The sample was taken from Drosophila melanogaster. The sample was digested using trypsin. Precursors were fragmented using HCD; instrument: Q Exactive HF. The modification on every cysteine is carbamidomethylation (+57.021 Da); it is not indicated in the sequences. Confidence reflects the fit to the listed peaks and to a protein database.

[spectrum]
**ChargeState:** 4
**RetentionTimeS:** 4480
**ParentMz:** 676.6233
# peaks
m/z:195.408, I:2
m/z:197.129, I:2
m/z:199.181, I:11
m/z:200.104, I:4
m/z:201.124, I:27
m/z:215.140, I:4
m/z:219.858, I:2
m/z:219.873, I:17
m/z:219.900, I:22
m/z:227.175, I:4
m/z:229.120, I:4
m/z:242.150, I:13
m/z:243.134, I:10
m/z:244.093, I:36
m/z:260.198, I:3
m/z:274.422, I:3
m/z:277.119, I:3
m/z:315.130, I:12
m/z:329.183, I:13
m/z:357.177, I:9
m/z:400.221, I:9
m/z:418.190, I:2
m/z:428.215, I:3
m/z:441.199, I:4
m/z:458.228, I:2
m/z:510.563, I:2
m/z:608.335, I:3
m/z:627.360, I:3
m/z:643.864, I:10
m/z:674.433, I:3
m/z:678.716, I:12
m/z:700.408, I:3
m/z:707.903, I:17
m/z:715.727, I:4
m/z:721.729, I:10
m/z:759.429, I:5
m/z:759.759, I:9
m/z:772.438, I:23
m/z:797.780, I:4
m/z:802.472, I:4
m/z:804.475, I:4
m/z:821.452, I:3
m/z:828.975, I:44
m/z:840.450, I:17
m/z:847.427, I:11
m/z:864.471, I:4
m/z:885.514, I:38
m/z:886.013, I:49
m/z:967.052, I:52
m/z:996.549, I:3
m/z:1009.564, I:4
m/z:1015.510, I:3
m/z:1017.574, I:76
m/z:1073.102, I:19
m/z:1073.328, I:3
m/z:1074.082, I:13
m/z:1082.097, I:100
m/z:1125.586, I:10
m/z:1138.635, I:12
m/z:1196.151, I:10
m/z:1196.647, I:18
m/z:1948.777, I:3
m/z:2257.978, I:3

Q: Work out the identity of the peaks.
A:
mz,ion
847.427,y_7
608.335,y_10²⁺
643.864,y_11²⁺
707.903,y_12²⁺
772.438,y_13²⁺
828.975,y_14²⁺
885.514,y_15²⁺
967.052,y_16²⁺
1017.574,y_17²⁺
678.716,y_17³⁺
1082.097,y_18²⁺
721.729,y_18³⁺
1138.635,y_19²⁺
759.429,y_19³⁺
1196.151,y_20²⁺
797.780,y_20³⁺
821.452,y_21³⁺
840.450,y_22³⁺
242.150,b_3
428.215,b_5
400.221,y_3-NH3
1073.102,y_18-H2O²⁺
199.181,LL-CO internal
200.104,AGA internal
201.124,IS internal
215.140,IE-CO internal
227.175,LL internal
229.120,DI internal
243.134,IE internal
244.093,GAD internal
315.130,AGAD internal
329.183,EKA internal
357.177,GADI internal
458.228,QSLE internal
759.759,y_19³⁺ iso1
886.013,y_15²⁺ iso1
1196.647,y_20²⁺ iso1

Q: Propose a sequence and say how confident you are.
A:
1. LAGADIETYLLEKARVISQQSLER (prob. 99%)

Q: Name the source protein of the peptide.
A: Myosin heavy chain, muscle (Mhc, P05661), residues 257 to 280; it is shared, with other genes numbering 2.

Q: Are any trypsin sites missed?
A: 2 missed: after K13 and R15.